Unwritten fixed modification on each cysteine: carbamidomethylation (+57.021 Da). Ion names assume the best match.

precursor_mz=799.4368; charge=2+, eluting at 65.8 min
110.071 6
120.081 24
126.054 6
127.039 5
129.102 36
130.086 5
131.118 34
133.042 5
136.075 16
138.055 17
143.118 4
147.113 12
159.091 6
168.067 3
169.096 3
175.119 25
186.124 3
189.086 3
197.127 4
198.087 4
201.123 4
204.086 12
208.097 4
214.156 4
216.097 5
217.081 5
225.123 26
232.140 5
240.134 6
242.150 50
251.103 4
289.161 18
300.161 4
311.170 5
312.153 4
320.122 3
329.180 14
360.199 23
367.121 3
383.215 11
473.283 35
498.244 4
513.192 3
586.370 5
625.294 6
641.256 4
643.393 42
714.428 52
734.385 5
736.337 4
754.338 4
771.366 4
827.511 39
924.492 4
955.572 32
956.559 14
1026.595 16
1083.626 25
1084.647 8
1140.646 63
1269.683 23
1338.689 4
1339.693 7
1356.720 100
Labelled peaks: 175.12 (y1) | 189.09 (internal-SE-CO) | 198.09 (internal-QS-H2O) | 214.16 (a2) | 216.10 (internal-QS) | 217.08 (internal-SE) | 225.12 (b2-NH3) | 232.14 (y2) | 242.15 (b2) | 289.16 (y3) | 311.17 (b3-H2O) | 312.15 (b3-NH3) | 329.18 (b3) | 360.20 (y4) | 473.28 (y5) | 586.37 (y6) | 625.29 (b7-H2O) | 643.39 (y7) | 714.43 (y8) | 734.39 (y16-NH3(2+)) | 754.34 (b8-NH3) | 771.37 (b8) | 827.51 (y9) | 955.57 (y10) | 1026.60 (y11) | 1083.63 (y12) | 1140.65 (y13) | 1269.68 (y14) | 1339.69 (y15-NH3) | 1356.72 (y15)
Best match: LQSEGGAQLAGIIAGGR, firm
Mods: none | Chemical formula: C67H116N22O23 | Calculated monoisotopic mass: 1596.8584 Da | Intensity explained: 69% | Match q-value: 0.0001 | Source protein: Uncharacterized protein (DPMN_148574, A0A9D4FC52) | Protein positions: 162-178 | Observed mass: 1596.859 Da | Order not fixed by the main ion series: L1-Q2

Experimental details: The sample was sourced from Dreissena polymorpha. Enzyme: trypsin. MS used: Q Exactive HF.